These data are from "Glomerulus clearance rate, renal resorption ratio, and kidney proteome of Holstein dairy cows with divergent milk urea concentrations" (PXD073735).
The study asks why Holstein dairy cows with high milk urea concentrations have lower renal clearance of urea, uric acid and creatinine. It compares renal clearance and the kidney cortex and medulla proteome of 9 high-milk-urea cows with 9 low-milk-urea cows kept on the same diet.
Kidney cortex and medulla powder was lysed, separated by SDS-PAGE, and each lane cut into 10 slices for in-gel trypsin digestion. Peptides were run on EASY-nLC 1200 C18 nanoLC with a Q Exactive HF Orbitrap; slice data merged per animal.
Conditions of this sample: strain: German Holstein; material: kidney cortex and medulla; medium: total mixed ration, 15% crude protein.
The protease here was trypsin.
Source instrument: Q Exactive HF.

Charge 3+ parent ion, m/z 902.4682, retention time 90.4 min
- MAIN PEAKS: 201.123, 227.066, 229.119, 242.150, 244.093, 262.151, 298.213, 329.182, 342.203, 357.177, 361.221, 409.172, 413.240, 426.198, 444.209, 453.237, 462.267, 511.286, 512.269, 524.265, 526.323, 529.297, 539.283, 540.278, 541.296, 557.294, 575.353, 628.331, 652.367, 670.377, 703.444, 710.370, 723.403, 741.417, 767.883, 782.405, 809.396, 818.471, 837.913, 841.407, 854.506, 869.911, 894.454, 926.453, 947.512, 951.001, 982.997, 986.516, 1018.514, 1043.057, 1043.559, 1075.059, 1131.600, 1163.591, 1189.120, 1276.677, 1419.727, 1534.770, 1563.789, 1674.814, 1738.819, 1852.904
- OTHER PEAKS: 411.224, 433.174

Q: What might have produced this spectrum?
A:
  SLQDIIAILGM[+15.9949]DE[+14.0157]LSEEDKLTVSR [strong]

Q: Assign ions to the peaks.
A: 201.123 -> b2 | 229.119 -> internal-DI | 242.150 -> internal-LQ | 244.093 -> internal-QD | 262.151 -> y2 | 298.213 -> internal-IIA | 329.182 -> b3 | 342.203 -> internal-DII | 357.177 -> internal-LQD | 361.221 -> y3 | 413.240 -> internal-DIIA | 426.198 -> b4-H2O | 433.174 -> internal-LGM[+15.9949]D | 444.209 -> b4 | 462.267 -> y4 | 529.297 -> a5 | 539.283 -> b5-H2O | 557.294 -> b5 | 575.353 -> y5 | 652.367 -> b6-H2O | 670.377 -> b6 | 703.444 -> y6 | 710.370 -> y12++ | 723.403 -> b7-H2O | 741.417 -> b7 | 767.883 -> y13++ | 818.471 -> y7 | 837.913 -> y15-CH4SO++ | 841.407 -> y14++ | 854.506 -> b8 | 869.911 -> y15++ | 894.454 -> y16-CH4SO++ | 926.453 -> y16++ | 947.512 -> y8 | 951.001 -> y17-CH4SO++ | 982.997 -> y17++ | 986.516 -> y18-CH4SO++ | 1018.514 -> y18++ | 1043.057 -> y19-CH4SO++ | 1043.559 -> y19-CH4SO++ iso1 | 1075.059 -> y19++ | 1131.600 -> y20++ | 1163.591 -> y10 | 1189.120 -> y21++ | 1276.677 -> y11 | 1419.727 -> y12 | 1534.770 -> y13 | 1674.814 -> y15-CH4SO | 1738.819 -> y15

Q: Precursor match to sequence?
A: Theory gives m/z 902.4686; the error is then -0.5 ppm.

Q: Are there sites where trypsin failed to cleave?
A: 1 in total, after K19.